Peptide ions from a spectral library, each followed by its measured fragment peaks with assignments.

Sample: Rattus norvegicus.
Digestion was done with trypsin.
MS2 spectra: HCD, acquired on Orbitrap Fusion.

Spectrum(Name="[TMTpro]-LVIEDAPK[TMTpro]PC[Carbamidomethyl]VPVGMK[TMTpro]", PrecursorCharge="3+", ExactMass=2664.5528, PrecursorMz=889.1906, masses=[120.081, 169.134, 173.499, 175.119, 197.128, 230.170, 232.177, 233.180, 248.194, 254.150, 258.090, 266.150, 304.231, 305.214, 323.225, 329.164, 348.257, 357.159, 367.125, 388.288, 390.303, 417.295, 418.298, 451.320, 455.189, 461.304, 475.320, 489.372, 502.366, 507.234, 516.365, 517.367, 530.362, 548.373, 574.388, 582.360, 583.388, 601.399, 602.457, 606.342, 630.451, 638.378, 639.382, 675.365, 678.047, 679.380, 680.387, 687.472, 716.428, 723.961, 737.459, 737.959, 759.452, 759.493, 787.444, 799.774, 800.440, 800.555, 820.997, 834.499, 835.503, 845.469, 852.503, 857.454, 858.520, 861.009, 866.500, 870.530, 873.518, 874.519, 886.513, 887.448, 896.526, 902.037, 916.036, 917.560, 929.558, 934.571, 945.557, 957.549, 958.552, 962.490, 1035.532, 1036.536, 1042.615, 1054.428, 1057.619, 1059.636, 1075.104, 1094.600, 1173.636, 1191.654, 1253.215, 1253.716, 1255.724, 1314.776, 1318.789, 1474.910, 1560.872, 1635.927], heights=[9.3, 2.8, 35.0, 4.9, 4.2, 36.1, 8.1, 13.9, 4.9, 3.2, 10.2, 3.3, 4.1, 45.3, 8.5, 3.3, 4.6, 9.0, 3.1, 20.2, 21.8, 3.2, 79.1, 39.0, 2.7, 15.5, 4.1, 6.7, 5.1, 4.4, 3.0, 59.2, 14.3, 3.2, 12.0, 10.8, 2.8, 13.7, 3.8, 2.9, 25.6, 3.8, 51.8, 4.4, 3.9, 3.9, 5.4, 9.4, 4.3, 10.0, 4.3, 37.1, 3.3, 14.0, 5.5, 3.8, 3.2, 9.1, 3.1, 6.9, 100.0, 5.3, 7.9, 16.7, 4.4, 15.6, 11.2, 6.1, 3.2, 61.3, 7.9, 3.2, 18.7, 8.1, 11.2, 3.2, 3.6, 7.5, 33.9, 3.0, 4.9, 3.8, 2.9, 4.6, 2.8, 2.9, 4.4, 5.0, 3.8, 3.9, 3.3, 47.2, 4.3, 8.0, 7.6, 4.5, 6.0, 4.0, 3.3, 3.1], annotation=["", "internal-VP-28", "", "", "internal-VP", "", "", "", "", "internal-PVG", "internal-PC[Carbamidomethyl]", "", "", "cleaved tag", "", "", "", "internal-PC[Carbamidomethyl]V", "", "", "a1", "", "b1", "y1", "", "", "", "a2", "internal-PK[TMTpro]-28", "", "", "b2", "internal-PK[TMTpro]", "", "", "y2", "", "internal-APK[TMTpro]", "a3", "", "b3", "", "y3", "", "", "y13^3", "", "", "internal-DAPK[TMTpro]", "", "", "b8^2", "", "b4", "internal-PK[TMTpro]PC[Carbamidomethyl]", "", "", "", "", "", "y5", "", "", "", "", "y10^2", "b10^2", "", "", "b5", "internal-PK[TMTpro]PC[Carbamidomethyl]V", "", "y11^2", "", "b11^2", "a6", "", "y6", "b6", "", "", "", "", "", "b7", "", "", "", "y14^2", "y7", "", "y8", "", "", "", "", "", "b8", "", ""])
Assignment confidence: 99%

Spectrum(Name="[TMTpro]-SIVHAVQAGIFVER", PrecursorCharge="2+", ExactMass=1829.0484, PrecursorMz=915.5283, masses=[136.076, 167.118, 173.056, 173.500, 175.119, 183.149, 195.113, 209.103, 211.144, 230.170, 232.177, 233.180, 262.103, 305.214, 308.197, 326.171, 326.207, 342.212, 348.257, 371.233, 375.188, 376.252, 377.730, 384.259, 388.287, 390.303, 392.246, 406.751, 418.298, 420.241, 423.223, 442.273, 451.320, 472.240, 477.336, 505.330, 520.313, 530.846, 531.382, 550.299, 569.292, 574.361, 584.343, 596.880, 604.399, 617.385, 622.871, 631.382, 640.884, 645.461, 657.400, 665.911, 666.413, 670.456, 679.909, 687.483, 726.433, 728.436, 741.456, 746.397, 747.399, 748.399, 770.980, 784.976, 785.476, 791.439, 812.492, 842.490, 868.419, 871.502, 880.594, 907.017, 919.496, 962.494, 1018.566, 1089.603, 1119.717, 1147.712, 1164.742, 1191.564, 1216.738, 1226.662, 1233.762, 1244.731, 1261.757, 1325.736, 1438.814, 1523.834, 1526.846, 1528.862, 1529.858, 1598.888, 1668.913, 1669.914, 1670.792, 1672.788, 1672.928, 1673.779, 1673.926, 1674.933], heights=[8.1, 4.5, 7.1, 23.2, 30.1, 10.9, 5.8, 4.6, 11.5, 20.8, 8.8, 11.4, 8.3, 25.2, 12.2, 15.1, 5.1, 7.5, 16.4, 8.2, 5.9, 13.3, 4.8, 7.6, 6.1, 6.1, 25.0, 9.0, 19.7, 5.2, 68.5, 5.4, 19.6, 19.3, 5.8, 24.4, 7.5, 6.1, 12.5, 6.3, 74.1, 10.4, 13.8, 4.6, 19.7, 28.5, 11.7, 100.0, 8.5, 7.1, 5.9, 5.3, 5.5, 17.5, 86.5, 8.7, 4.7, 17.4, 8.0, 7.7, 12.0, 15.7, 7.2, 8.8, 11.1, 4.8, 8.4, 19.9, 5.6, 4.8, 13.0, 5.6, 8.2, 5.4, 8.9, 11.4, 8.5, 7.2, 5.4, 5.9, 8.5, 19.9, 41.6, 9.6, 72.0, 6.7, 5.9, 11.4, 8.5, 5.5, 7.8, 4.7, 7.4, 35.8, 5.6, 6.0, 12.4, 8.1, 18.9, 22.5], annotation=["", "", "", "", "y1", "", "", "", "", "", "", "", "", "cleaved tag", "", "", "", "", "", "", "", "", "", "", "", "", "b1", "", "", "", "", "", "", "", "a2", "b2", "b7^2", "", "", "y4", "", "", "b9^2", "", "b3", "", "", "", "b10^2", "", "", "", "", "", "", "", "", "", "b4", "", "", "", "", "", "", "y7", "b5", "", "", "", "", "prec-17^2", "y8", "", "y9", "y10", "", "", "", "", "", "y11", "", "", "", "y12", "y13", "", "", "", "", "", "", "", "", "", "", "", "", ""])
Assignment confidence: 99%

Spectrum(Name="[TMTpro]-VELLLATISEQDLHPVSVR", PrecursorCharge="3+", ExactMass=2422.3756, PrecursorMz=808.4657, masses=[155.081, 159.113, 169.134, 173.092, 173.498, 173.503, 175.119, 185.128, 187.108, 187.144, 189.087, 197.128, 199.181, 201.123, 215.139, 217.082, 223.155, 227.176, 230.170, 235.119, 244.093, 251.150, 257.161, 268.166, 274.187, 284.160, 286.176, 302.171, 305.214, 316.177, 321.209, 323.708, 338.698, 344.193, 345.140, 347.703, 355.125, 355.198, 356.218, 357.176, 361.220, 365.219, 366.177, 376.288, 380.251, 404.283, 436.792, 451.320, 460.168, 460.288, 472.311, 505.331, 513.829, 517.276, 522.835, 533.326, 539.330, 540.314, 545.257, 556.374, 557.341, 570.372, 573.251, 590.309, 618.415, 632.397, 633.824, 634.326, 645.407, 646.410, 682.315, 689.415, 694.399, 710.310, 731.499, 741.483, 758.492, 759.494, 790.456, 844.585, 872.578, 917.526, 922.511, 943.615, 1000.635, 1026.652, 1033.542, 1044.662, 1050.569, 1139.736, 1179.611, 1249.626, 1266.643, 1280.678, 1379.727, 1380.731, 1480.775, 1551.813, 1552.815, 1665.901], heights=[2.1, 2.0, 3.2, 3.6, 7.6, 3.1, 15.1, 2.9, 2.5, 6.1, 1.8, 3.6, 1.7, 2.1, 3.8, 3.2, 2.1, 1.6, 3.4, 2.3, 5.2, 4.3, 1.7, 10.5, 3.3, 4.3, 1.9, 2.1, 4.8, 2.1, 1.8, 5.0, 1.8, 2.8, 2.1, 4.6, 2.7, 1.8, 1.6, 1.6, 11.9, 1.6, 1.8, 4.7, 24.8, 15.7, 18.8, 4.0, 4.2, 3.9, 7.0, 1.9, 7.3, 1.7, 5.0, 27.0, 1.8, 6.3, 1.6, 2.5, 78.5, 2.9, 2.8, 1.7, 5.1, 1.8, 1.7, 2.7, 2.8, 70.0, 1.7, 2.4, 18.8, 2.3, 3.2, 1.9, 3.0, 100.0, 1.7, 1.6, 26.1, 5.0, 11.6, 17.3, 1.9, 15.0, 2.6, 6.3, 12.6, 2.4, 8.0, 3.9, 26.8, 3.3, 5.4, 5.9, 6.0, 4.2, 4.5, 2.0], annotation=["internal-AT-18", "internal-VS-28", "internal-PV-28", "internal-AT", "", "", "y1", "internal-LA", "internal-VS", "internal-TI-28", "internal-SE-28", "internal-PV", "internal-LL-28", "internal-IS", "internal-TI", "internal-SE", "internal-LH-28", "internal-LL", "", "internal-HP", "internal-QD", "internal-LH", "y2-17", "internal-LAT-18", "y2", "internal-PVS", "internal-LAT", "internal-TIS", "cleaved tag", "", "", "", "y6-18^2", "y3-17", "internal-SEQ", "y6^2", "", "", "internal-ELL", "internal-QDL", "y3", "", "internal-DLH", "a1", "", "b1", "", "", "internal-SEQD", "y4", "", "a2", "", "y9-17^2", "", "b2", "y5-18", "y5-17", "", "", "y5", "", "", "y10^2", "a3", "", "y11^2", "", "", "b3", "", "", "y6", "", "a4", "b4-18", "", "b4", "y7-17", "a5", "b5", "", "y8", "b6", "", "b7-18", "y9-17", "b7", "y9", "b8-18", "y10", "y11-17", "y11", "", "y12", "y12 13C", "y13", "y14", "y14 13C", ""])
Assignment confidence: 99%

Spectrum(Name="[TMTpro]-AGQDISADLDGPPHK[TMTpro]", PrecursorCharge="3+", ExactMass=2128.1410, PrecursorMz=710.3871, masses=[136.076, 155.081, 159.077, 173.498, 173.502, 175.119, 183.113, 201.123, 207.124, 212.139, 229.118, 230.170, 232.177, 233.180, 234.124, 235.119, 244.093, 252.134, 274.103, 284.088, 294.693, 298.139, 299.685, 301.114, 305.214, 316.150, 322.670, 323.225, 332.171, 334.214, 338.683, 343.219, 344.145, 348.257, 350.182, 361.198, 362.236, 376.251, 381.227, 388.288, 389.194, 391.246, 391.746, 395.225, 406.263, 407.203, 420.256, 421.222, 429.735, 433.273, 438.741, 450.300, 450.316, 451.320, 477.770, 502.214, 530.311, 533.253, 533.337, 534.312, 534.357, 561.331, 562.352, 587.375, 588.379, 612.356, 617.395, 622.348, 633.407, 646.415, 647.442, 675.355, 675.435, 676.358, 678.413, 679.369, 684.386, 684.428, 685.431, 761.447, 782.484, 789.442, 826.427, 839.505, 858.464, 876.474, 929.501, 947.511, 954.531, 976.001, 985.008, 987.519, 1062.537, 1067.612, 1175.620, 1200.702, 1259.707, 1290.648, 1340.712, 1347.671], heights=[2.9, 13.1, 3.8, 15.0, 10.1, 2.7, 3.0, 11.6, 3.2, 6.3, 6.7, 17.7, 6.6, 7.0, 2.9, 7.6, 2.6, 5.5, 13.2, 3.9, 36.0, 3.5, 4.1, 6.8, 28.5, 2.6, 3.4, 5.5, 3.1, 4.3, 4.7, 36.6, 3.2, 8.3, 3.5, 3.8, 2.8, 27.9, 5.1, 16.4, 5.1, 3.0, 58.3, 4.3, 3.0, 3.7, 43.6, 2.7, 11.6, 10.6, 11.3, 4.2, 2.9, 86.1, 6.5, 5.7, 2.7, 3.2, 4.4, 6.2, 2.8, 21.0, 3.8, 3.0, 50.4, 8.2, 3.1, 3.3, 2.6, 20.7, 4.4, 5.0, 4.7, 100.0, 15.4, 4.2, 7.2, 3.8, 85.4, 5.4, 17.1, 33.6, 2.8, 29.4, 5.6, 11.6, 3.8, 6.7, 9.9, 2.6, 4.8, 5.7, 32.4, 3.2, 3.8, 2.6, 3.4, 17.0, 4.6, 7.8], annotation=["", "internal-GP", "internal-SA", "", "", "", "internal-IS-18", "internal-IS", "internal-PH-28", "", "internal-DI", "", "", "", "", "internal-PH", "internal-QD", "internal-GPP", "internal-SAD", "", "y2^2", "internal-DIS-18", "", "internal-GQD", "cleaved tag", "internal-DIS", "", "", "internal-PPH", "", "", "y3^2", "internal-DLD", "a1", "", "", "", "b1", "", "", "internal-GPPH", "", "y4^2", "", "", "", "y5^2", "", "", "b2", "", "", "", "y1", "y6^2", "", "", "", "a3", "y7^2", "", "b3", "", "", "y2", "", "", "", "", "", "", "", "", "b4", "", "", "", "", "y3", "a5", "y4", "b5", "", "y5", "b6-18", "b6", "b7-18", "b7", "y6", "", "", "", "b8", "y7", "b9", "", "", "b10", "y10", "b11"])
Assignment confidence: 99%

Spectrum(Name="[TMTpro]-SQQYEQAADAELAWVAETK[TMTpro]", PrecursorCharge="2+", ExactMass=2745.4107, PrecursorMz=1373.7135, masses=[136.076, 138.055, 159.092, 173.150, 173.498, 179.170, 187.071, 201.087, 230.170, 232.177, 233.180, 240.098, 248.194, 257.124, 258.108, 258.124, 258.160, 305.214, 314.171, 316.114, 357.192, 364.252, 374.236, 386.166, 387.152, 388.288, 392.246, 403.162, 419.257, 421.171, 429.196, 434.256, 451.320, 458.187, 470.739, 492.310, 497.199, 500.235, 502.294, 520.305, 532.342, 533.325, 534.769, 537.332, 548.372, 552.367, 570.286, 589.362, 605.804, 606.306, 620.368, 642.308, 648.363, 653.379, 663.399, 681.410, 698.838, 699.336, 702.447, 734.437, 745.476, 752.447, 754.853, 763.858, 783.431, 811.426, 816.490, 833.504, 850.515, 851.515, 912.473, 929.456, 940.469, 948.954, 957.495, 959.491, 969.059, 1037.594, 1040.534, 1068.527, 1095.576, 1099.619, 1108.631, 1119.108, 1139.564, 1179.676, 1210.600, 1211.604, 1221.717, 1309.611, 1325.628, 1351.763, 1396.665, 1397.669, 1421.792, 1525.708, 1526.710, 1638.786, 1639.793, 1709.824], heights=[3.8, 4.6, 14.0, 6.4, 32.2, 5.7, 3.4, 5.4, 57.6, 7.6, 16.3, 4.4, 4.5, 4.7, 8.7, 4.5, 4.6, 40.8, 7.6, 5.1, 4.6, 12.5, 5.0, 6.6, 6.0, 19.3, 54.2, 4.7, 8.6, 4.8, 3.4, 4.0, 100.0, 5.8, 9.7, 16.5, 5.7, 11.0, 5.7, 41.7, 4.0, 4.7, 4.0, 14.3, 12.6, 80.3, 17.5, 10.6, 7.8, 10.5, 20.4, 4.9, 70.5, 5.0, 11.6, 46.8, 7.4, 9.1, 8.3, 5.8, 4.1, 96.6, 4.1, 4.2, 20.4, 45.1, 12.5, 5.5, 4.0, 50.2, 9.5, 3.5, 58.1, 4.3, 11.5, 3.4, 4.5, 34.6, 9.7, 45.7, 4.5, 3.9, 21.6, 4.5, 27.1, 3.5, 12.4, 12.6, 9.4, 4.7, 22.0, 6.8, 6.6, 8.2, 8.4, 13.2, 15.2, 6.8, 7.6, 8.9], annotation=["imm Y", "", "imm W", "", "", "", "internal-AD", "internal-AE", "", "", "", "internal-EQ-18", "", "internal-QQ", "internal-EQ", "internal-AW", "", "cleaved tag", "internal-AEL", "internal-DAE", "internal-AWV", "a1", "", "internal-QAAD", "internal-ADAE", "", "b1", "internal-QYE-18", "", "internal-QYE", "internal-DAEL", "", "y1", "", "", "a2", "", "", "b2-18", "b2", "", "", "", "", "", "y2", "", "", "", "", "a3", "", "b3", "", "y3-18", "y3", "", "", "", "y4-18", "", "y4", "", "", "a4", "b4", "", "y5-18", "", "y5", "a5", "", "b5", "", "", "y15-18^2", "", "y6", "a6", "b6", "", "", "y7", "", "b7", "", "b8", "b8 13C", "y8", "", "b9", "", "b10", "b10 13C", "y10", "b11", "b11 13C", "b12", "b12 13C", "b13"])
Assignment confidence: 99%